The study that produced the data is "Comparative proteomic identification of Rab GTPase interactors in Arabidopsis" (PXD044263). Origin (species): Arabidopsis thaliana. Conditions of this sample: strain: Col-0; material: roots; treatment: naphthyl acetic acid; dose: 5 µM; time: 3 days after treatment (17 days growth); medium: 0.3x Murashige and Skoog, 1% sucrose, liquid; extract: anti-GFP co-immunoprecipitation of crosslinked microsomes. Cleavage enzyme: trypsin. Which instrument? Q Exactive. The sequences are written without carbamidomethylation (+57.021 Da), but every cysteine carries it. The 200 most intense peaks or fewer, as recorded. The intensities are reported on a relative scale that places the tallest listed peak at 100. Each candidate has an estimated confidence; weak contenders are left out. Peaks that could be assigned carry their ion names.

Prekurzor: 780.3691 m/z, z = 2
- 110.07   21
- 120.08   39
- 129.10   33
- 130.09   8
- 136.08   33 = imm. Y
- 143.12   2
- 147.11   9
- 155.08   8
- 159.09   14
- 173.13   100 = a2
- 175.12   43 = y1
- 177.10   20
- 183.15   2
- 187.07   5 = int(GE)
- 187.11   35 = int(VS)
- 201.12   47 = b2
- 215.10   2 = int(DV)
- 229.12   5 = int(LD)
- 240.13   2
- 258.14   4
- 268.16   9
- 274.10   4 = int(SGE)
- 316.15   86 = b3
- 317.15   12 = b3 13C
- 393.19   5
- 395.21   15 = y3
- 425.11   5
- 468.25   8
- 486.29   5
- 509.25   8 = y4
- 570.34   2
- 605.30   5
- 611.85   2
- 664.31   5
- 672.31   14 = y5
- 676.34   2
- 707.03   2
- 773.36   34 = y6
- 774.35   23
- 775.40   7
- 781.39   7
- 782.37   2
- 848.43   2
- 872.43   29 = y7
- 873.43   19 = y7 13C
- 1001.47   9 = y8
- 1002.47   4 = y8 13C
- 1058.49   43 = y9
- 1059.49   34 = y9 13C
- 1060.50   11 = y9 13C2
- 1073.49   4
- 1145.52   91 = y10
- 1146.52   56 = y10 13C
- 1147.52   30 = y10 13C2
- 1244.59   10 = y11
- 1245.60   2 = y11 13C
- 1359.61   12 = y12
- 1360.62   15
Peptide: SLDVSGEVTYNGYR, 0.99
Modified residues: none; Formula: C67H102N18O25; Calculated mass: 1558.7264 Da; Precursor error: -1.7 ppm; Share of listed intensity explained: 74%; Bond coverage: 11 of 13; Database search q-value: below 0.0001; Order taken from the database: S1-L2, G12-Y13